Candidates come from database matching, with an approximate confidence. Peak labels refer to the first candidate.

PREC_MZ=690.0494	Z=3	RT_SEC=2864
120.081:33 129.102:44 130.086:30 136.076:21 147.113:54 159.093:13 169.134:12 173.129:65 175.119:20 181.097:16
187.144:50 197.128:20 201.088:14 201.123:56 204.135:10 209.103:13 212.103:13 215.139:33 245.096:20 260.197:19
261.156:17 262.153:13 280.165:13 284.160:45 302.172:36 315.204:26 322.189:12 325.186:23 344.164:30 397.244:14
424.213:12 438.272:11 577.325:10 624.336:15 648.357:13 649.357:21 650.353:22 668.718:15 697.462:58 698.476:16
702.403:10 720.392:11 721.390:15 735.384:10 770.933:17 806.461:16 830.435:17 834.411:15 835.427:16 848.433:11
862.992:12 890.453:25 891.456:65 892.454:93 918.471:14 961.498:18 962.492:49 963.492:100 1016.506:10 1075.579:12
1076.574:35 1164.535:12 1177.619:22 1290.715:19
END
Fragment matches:
m/z 697.462: y6
m/z 147.113: y1
m/z 187.144: y3²⁺
m/z 129.102: y1-H2O
m/z 344.164: b3
m/z 130.086: y1-NH3
m/z 325.186: PNI internal
m/z 245.096: b2
m/z 1290.715: y12
m/z 260.197: y2
m/z 770.933: y14²⁺
m/z 806.461: y15²⁺
m/z 181.097: b2-CH4SO
m/z 668.718: prec-CH4SO³⁺
m/z 280.165: b3-CH4SO
m/z 862.992: y16²⁺
m/z 322.189: IAH internal
m/z 438.272: PNIL internal
m/z 848.433: b16²⁺
m/z 702.403: y13²⁺
Shortlist:
1. M[+15.9949]PVIAHIGDGNLHPNILLK: 0.99
Calculated mass: 2067.1299 Da
Precursor mass error: -1.7 ppm
Matched intensity: 30%
Cleavages seen: 10 of 18
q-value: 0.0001

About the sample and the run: Sample conditions: organism: Metallosphaera javensis; material: whole cells; treatment: none (host monoculture). Protease used: trypsin. Peptides were fragmented with HCD and the spectra were recorded on Orbitrap Exploris 480.